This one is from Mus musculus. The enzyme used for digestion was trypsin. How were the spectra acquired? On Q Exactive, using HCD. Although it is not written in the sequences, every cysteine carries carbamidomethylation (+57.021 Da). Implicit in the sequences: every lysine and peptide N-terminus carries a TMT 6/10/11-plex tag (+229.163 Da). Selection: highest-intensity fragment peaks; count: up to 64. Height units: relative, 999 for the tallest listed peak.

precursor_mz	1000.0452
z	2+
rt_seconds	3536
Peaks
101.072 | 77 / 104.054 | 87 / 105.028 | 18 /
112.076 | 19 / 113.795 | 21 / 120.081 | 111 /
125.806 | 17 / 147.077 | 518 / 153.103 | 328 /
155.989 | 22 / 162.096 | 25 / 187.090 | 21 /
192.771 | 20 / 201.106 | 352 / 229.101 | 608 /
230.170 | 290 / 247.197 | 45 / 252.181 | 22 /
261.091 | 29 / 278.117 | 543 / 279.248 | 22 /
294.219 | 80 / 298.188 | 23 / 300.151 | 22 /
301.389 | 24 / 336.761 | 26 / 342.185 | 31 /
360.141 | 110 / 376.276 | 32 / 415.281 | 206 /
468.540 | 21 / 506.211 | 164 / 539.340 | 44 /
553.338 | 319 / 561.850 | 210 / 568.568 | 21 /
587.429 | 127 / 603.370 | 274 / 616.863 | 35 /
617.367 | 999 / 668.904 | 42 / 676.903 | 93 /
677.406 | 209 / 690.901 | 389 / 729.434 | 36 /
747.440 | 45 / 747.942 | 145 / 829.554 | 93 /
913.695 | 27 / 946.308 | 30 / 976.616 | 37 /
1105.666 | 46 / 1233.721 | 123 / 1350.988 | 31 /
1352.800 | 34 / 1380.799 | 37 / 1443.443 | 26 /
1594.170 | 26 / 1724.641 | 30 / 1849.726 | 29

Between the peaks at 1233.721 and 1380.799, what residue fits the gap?
Difference 147.078, in line with phenylalanine (F) (residue mass 147.068).

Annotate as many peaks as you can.
101.072 Q immonium, 104.054 M immonium, 120.081 F immonium, 147.077 y1, 201.106 internal PM-CO, 229.101 internal PM, 230.170 intact tag, 261.091 y2-NH3, 278.117 y2, 342.185 internal LPM, 360.141 internal PMM, 506.211 y4, 587.429 b1, 617.367 b6++, 690.901 b7++, 747.440 b8++, 829.554 b3, 976.616 b4, 1105.666 b5, 1233.721 b6, 1352.800 a7, 1380.799 b7

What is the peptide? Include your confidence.
KIEFEQFLPMMQ
Certainty: firm

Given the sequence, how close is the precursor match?
A theoretical m/z of 1000.0435 puts the error at +1.7 ppm.